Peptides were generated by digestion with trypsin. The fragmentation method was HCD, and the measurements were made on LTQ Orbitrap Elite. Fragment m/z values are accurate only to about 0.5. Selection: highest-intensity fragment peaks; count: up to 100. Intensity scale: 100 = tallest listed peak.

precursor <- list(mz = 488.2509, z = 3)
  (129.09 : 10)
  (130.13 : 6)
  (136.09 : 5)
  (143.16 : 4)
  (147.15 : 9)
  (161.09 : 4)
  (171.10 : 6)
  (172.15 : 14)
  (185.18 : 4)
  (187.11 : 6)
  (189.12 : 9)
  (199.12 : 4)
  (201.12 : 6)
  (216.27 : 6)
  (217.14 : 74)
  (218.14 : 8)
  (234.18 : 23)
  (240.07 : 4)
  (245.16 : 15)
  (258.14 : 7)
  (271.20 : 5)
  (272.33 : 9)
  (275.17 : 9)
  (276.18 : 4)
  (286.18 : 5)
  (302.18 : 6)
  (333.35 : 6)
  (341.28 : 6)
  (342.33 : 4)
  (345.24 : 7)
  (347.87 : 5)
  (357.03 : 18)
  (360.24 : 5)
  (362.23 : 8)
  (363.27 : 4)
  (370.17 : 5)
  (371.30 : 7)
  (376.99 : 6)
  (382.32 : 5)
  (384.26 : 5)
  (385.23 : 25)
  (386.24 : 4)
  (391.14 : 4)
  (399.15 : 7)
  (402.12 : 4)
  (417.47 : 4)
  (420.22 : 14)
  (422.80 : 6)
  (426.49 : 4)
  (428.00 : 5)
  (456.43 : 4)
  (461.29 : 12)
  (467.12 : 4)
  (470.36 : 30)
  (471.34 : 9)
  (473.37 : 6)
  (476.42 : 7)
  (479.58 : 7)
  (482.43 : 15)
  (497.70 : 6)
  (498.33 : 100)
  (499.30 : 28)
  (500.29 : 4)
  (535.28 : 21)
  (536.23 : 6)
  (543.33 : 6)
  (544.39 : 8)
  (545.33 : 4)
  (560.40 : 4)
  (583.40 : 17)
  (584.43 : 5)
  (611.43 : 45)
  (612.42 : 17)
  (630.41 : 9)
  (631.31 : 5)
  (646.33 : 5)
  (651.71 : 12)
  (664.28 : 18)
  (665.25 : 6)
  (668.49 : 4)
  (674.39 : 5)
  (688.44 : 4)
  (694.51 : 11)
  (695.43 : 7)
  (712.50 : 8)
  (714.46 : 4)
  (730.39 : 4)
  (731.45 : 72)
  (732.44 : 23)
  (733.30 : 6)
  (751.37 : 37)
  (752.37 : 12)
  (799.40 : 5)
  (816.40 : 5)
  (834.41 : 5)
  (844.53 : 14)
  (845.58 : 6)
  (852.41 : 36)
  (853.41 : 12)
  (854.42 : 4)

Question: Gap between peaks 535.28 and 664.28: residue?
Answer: For a gap of 129.00, the match is glutamate (E), with residue mass 129.04.

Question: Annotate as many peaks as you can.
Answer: y1 +K (147.15), y2 +S (234.18), y4 +GE (420.22), y5 +D (535.28), y6 +E (664.28), y7 +S (751.37), y8 +T (852.41), b2 +RE (286.18), b3 +V (385.23), b4 +I (498.33), b5 +I (611.43), b6 +T (712.50), b6^2+ (357.03), y2-NH3 (217.14), y3-H2O (345.24), b6-H2O (694.51), a2 (258.14), a4 (470.36), a5 (583.40), a1 or y1-H2O (129.09), p-H2O^3+ (482.43), b3 iso1 (386.24), b4 iso1 (499.30), y5 iso1 (536.23), b5 iso1 (612.42), y6 iso1 (665.25), y7 iso1 (752.37), y8 iso1 (853.41)

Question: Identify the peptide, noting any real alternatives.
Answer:
1) REVIITSEDGESK (confidence 99%)

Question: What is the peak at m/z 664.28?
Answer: The ion y6 gives the peak at m/z 664.28; it corresponds to the last 6 residues (EDGESK), charge 1+.

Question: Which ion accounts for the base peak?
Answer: The peak at m/z 498.33 is the ion b4, which here means the first 4 residues (REVI), charge 1+.

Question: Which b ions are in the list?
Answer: b2, b3, b4, b5 and b6.